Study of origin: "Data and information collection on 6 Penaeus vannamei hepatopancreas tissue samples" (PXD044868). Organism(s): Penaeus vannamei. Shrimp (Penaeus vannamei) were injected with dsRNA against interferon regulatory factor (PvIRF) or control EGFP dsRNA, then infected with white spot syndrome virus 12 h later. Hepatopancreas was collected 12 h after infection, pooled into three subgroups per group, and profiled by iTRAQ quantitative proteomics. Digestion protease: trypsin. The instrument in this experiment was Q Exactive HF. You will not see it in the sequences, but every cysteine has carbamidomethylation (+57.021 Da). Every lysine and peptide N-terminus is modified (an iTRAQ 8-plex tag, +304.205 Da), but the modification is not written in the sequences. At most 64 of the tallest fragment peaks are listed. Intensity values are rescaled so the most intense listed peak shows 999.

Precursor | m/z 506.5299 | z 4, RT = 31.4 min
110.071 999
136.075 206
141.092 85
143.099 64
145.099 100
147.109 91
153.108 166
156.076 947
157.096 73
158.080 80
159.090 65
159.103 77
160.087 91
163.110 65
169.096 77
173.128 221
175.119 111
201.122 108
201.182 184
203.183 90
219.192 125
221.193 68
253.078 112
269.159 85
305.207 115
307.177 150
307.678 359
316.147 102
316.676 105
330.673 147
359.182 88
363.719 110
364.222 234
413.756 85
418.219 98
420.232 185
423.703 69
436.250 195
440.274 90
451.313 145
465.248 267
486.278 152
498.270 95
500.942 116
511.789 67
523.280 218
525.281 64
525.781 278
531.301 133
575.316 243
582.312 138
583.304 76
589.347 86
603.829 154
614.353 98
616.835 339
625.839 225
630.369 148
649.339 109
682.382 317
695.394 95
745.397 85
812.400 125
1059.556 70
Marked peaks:
y1: 175.119
y3: 418.219
y4: 531.301
y5: 630.369
y6: 745.397
y7²⁺: 589.347
y9²⁺: 682.382
y10³⁺: 500.942
b1: 436.250
b2: 523.280
b3²⁺: 330.673
b4²⁺: 359.182
b5²⁺: 423.703
b7³⁺: 465.248
b8³⁺: 498.270
y5-NH3²⁺: 307.177
imm(H): 110.071
imm(W): 159.090
Putative peptide: MSHGEKDVLWGR
Certainty: very strong, 99%
Chemical formula: C75[13C]14H143N25[15N]2O24S
Calculated mass: 2022.0930 Da
Intensity explained: 33%
Bonds covered: 10 of 11